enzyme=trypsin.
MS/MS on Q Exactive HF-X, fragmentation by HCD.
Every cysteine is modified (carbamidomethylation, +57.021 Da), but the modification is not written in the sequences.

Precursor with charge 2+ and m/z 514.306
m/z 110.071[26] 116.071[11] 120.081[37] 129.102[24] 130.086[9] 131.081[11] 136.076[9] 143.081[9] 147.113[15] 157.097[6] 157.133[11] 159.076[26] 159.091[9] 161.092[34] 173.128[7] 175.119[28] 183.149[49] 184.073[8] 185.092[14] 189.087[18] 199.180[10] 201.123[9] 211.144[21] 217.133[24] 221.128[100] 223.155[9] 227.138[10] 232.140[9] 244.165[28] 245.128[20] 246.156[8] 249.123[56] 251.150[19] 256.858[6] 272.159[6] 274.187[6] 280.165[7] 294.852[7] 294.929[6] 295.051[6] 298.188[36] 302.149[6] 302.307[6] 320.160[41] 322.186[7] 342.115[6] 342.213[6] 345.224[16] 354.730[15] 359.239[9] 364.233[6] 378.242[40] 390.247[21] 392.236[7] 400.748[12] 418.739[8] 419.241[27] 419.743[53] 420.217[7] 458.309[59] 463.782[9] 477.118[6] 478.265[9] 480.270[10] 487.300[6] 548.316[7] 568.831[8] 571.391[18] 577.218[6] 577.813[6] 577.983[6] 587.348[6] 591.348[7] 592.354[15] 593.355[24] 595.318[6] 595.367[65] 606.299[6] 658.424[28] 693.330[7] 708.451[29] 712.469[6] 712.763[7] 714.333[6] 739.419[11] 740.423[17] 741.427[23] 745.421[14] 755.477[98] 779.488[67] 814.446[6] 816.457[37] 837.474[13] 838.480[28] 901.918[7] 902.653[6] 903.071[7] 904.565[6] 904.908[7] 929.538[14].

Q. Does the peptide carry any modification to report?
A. Negative.

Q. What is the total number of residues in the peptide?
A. A total of 9 residues.

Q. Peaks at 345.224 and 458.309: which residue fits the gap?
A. The peaks are 113.085 apart, matching leucine or isoleucine (L/I) with residue mass 113.084.

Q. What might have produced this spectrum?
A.
1. TFALHLLGR [near certain]

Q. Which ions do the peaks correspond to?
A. 110.07 -> imm. H; 120.08 -> imm. F; 175.12 -> y1; 221.13 -> a2; 232.14 -> y2; 249.12 -> b2; 298.19 -> y5^2; 302.15 -> b3-H2O; 320.16 -> b3; 322.19 -> int. ALH; 345.22 -> y3; 354.73 -> y6^2; 364.23 -> int. LHL; 390.25 -> y7^2; 458.31 -> y4; 463.78 -> y8^2; 595.37 -> y5; 708.45 -> y6; 779.49 -> y7

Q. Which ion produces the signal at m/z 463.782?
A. The ion y8^2 accounts for m/z 463.782: the last 8 residues (FALHLLGR), charge 2+.

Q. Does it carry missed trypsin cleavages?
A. None.